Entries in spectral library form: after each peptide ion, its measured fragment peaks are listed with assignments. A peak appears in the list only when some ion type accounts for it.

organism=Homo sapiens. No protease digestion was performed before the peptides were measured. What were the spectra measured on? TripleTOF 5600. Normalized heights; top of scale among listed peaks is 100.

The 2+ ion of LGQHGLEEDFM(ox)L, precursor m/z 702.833
- pk 110.073 37 imm(H)
- pk 120.079 60 imm(F)
- pk 279.137 39 y2
- pk 493.264 26 b5
- pk 606.346 32 b6
- pk 637.274 30 b11++
- pk 670.835 27 parent-CH4SO++
- pk 735.380 27 b7
- pk 864.409 45 b8
- pk 961.441 23 b9-H2O
- pk 979.448 100 b9
- pk 1098.532 46 a10
- pk 1126.513 48 b10
- pk 1273.536 30 b11
Estimated confidence: very strong